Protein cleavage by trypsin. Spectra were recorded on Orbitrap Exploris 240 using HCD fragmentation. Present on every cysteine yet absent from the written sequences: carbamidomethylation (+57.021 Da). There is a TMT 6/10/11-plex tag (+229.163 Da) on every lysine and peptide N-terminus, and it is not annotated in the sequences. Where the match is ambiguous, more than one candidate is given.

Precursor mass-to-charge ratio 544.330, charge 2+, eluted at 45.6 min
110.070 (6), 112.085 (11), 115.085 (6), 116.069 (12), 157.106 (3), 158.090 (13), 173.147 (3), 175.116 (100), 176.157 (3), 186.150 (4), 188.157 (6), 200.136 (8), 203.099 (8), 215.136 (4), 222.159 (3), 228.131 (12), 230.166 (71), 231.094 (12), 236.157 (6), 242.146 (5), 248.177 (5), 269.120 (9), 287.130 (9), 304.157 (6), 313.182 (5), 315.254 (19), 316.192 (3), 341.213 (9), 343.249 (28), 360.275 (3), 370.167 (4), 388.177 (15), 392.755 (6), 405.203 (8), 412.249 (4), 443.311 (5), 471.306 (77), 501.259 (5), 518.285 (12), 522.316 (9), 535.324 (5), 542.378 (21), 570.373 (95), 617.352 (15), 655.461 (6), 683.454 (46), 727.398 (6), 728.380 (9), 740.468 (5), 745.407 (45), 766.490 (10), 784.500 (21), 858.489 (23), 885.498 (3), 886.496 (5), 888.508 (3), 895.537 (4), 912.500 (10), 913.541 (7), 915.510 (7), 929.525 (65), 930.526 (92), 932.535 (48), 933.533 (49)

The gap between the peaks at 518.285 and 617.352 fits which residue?
Gap of 99.067 observed, consistent with residue mass 99.068 for valine (V).

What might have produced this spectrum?
IQVITER, probability 99%

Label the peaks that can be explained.
175.12 [y1] | 570.37 [b3] | 471.31 [b2] | 230.17 [whole tag] | 683.45 [b4] | 745.41 [y6] | 343.25 [b1] | 784.50 [b5] | 542.38 [a3] | 315.25 [a1] | 617.35 [y5] | 388.18 [y3-NH3] | 158.09 [y1-NH3] | 228.13 [int QV] | 231.09 [int TE] | 518.29 [y4] | 112.09 [immonium R-NH3] | 766.49 [b5-H2O] | 728.38 [y6-NH3] | 287.13 [y2-NH3] | 341.21 [int QVI] | 405.20 [y3] | 200.14 [int QV-CO] | 203.10 [int TE-CO] | 913.54 [b6] | 727.40 [y6-H2O] | 655.46 [a4] | 304.16 [y2] | 501.26 [y4-NH3] | 535.32 [precursor-H2O 2+] | 443.31 [a2] | 895.54 [b6-H2O] | 215.14 [int IT] | 157.11 [y1-H2O]

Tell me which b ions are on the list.
b1, b2, b3, b4, b5 and b6.

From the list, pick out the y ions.
y1, y2, y3, y4, y5 and y6.

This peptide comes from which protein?
Spectrin alpha chain, erythrocytic 1 (Spta1, P08032), residues 847 to 853.

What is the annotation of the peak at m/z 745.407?
You are looking at y6 at m/z 745.407, which corresponds to the last 6 residues (QVITER), charge 1+.